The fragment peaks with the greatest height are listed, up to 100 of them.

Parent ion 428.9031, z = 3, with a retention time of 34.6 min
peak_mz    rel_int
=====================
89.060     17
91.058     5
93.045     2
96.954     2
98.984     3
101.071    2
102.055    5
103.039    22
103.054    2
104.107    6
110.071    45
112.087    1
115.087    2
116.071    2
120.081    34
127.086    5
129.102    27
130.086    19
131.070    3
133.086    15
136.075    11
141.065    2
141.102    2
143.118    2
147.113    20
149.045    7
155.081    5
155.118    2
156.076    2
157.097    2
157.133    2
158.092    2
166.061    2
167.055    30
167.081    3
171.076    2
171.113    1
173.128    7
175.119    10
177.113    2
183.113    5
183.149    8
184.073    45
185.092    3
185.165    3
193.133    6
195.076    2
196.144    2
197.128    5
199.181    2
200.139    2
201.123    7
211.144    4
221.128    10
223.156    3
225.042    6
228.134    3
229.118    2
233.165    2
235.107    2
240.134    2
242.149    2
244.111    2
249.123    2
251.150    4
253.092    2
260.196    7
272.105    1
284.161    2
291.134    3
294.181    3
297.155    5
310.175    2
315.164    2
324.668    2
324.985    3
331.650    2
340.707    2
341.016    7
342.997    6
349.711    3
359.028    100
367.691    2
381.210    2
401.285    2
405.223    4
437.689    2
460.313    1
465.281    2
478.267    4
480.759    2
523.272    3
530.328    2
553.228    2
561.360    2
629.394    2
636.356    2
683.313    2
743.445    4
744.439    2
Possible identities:
1) NPLFDHTTVLK (secure, 98%)
PTMs: none
Monoisotopic mass: 1283.6874 Da
Precursor mass error: +0.1 ppm
Cleavages seen: 6 of 10
Measured neutral mass: 1283.687 Da
Peak labels: imm H (110.071), imm F (120.081), y1-18 (129.102), y1 (147.113), y1-17 (130.086), y2 (260.196), y6(2+) (349.711), y8(2+) (480.759), y5 (561.360), y6-18(2+) (340.707), b2-17 (195.076), y4 (460.313)

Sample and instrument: Enzyme used for proteolysis: trypsin. The fragments were produced by HCD.